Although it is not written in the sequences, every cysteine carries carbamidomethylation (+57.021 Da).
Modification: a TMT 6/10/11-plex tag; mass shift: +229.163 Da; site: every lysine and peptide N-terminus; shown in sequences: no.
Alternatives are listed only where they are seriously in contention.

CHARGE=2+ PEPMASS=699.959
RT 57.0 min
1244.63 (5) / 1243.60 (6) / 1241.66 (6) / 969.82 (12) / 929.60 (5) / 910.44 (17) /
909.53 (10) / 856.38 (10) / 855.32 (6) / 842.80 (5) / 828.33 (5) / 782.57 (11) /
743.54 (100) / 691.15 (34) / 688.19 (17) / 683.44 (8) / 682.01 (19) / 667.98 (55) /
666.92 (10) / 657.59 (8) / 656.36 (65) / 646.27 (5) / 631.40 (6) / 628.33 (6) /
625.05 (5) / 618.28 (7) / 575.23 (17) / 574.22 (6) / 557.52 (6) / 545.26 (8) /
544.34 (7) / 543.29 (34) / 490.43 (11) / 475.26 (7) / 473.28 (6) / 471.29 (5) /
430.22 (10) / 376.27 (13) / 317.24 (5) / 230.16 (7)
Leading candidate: SILIPGVGGK (secure, 99%)
Elemental formula: C59[13C]8H117N13[15N]2O16 | Calculated monoisotopic mass: 1397.9012 Da | Intensity explained: 55% | Protein match: Receptor-type tyrosine-protein phosphatase gamma (PTPRG, P23470) | Species: Homo sapiens | Specificity: one end was not made by the enzyme
Explained peaks:
1244.63 (5) ? / 1243.60 (6) ? / 1241.66 (6) ? / 969.82 (12) ? / 929.60 (5) ? / 910.44 (17) ? /
909.53 (10) b7 / 856.38 (10) y7 / 855.32 (6) ? / 842.80 (5) ? / 828.33 (5) ? / 782.57 (11) a6 /
743.54 (100) y6 / 691.15 (34) precursor-H2O++ / 688.19 (17) ? / 683.44 (8) ? / 682.01 (19) ? / 667.98 (55) ? /
666.92 (10) ? / 657.59 (8) ? / 656.36 (65) b4 / 646.27 (5) y5 / 631.40 (6) ? / 628.33 (6) ? /
625.05 (5) ? / 618.28 (7) ? / 575.23 (17) ? / 574.22 (6) ? / 557.52 (6) ? / 545.26 (8) ? /
544.34 (7) b3 iso1 / 543.29 (34) b3 / 490.43 (11) y3 / 475.26 (7) ? / 473.28 (6) y3-NH3 / 471.29 (5) ? /
430.22 (10) b2 / 376.27 (13) y1 / 317.24 (5) b1 / 230.16 (7) ?

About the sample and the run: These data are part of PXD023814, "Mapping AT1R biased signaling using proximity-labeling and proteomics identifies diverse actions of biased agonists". Organism(s): Homo sapiens. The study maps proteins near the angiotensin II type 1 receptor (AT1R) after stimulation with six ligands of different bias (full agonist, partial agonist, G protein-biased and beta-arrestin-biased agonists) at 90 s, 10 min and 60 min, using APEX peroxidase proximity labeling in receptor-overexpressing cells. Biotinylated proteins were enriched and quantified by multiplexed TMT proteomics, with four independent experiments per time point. Protein digestion was performed with trypsin. The technique used to fragment the peptides was CID. Fragments were measured at unit resolution, so match them within 0.5 m/z.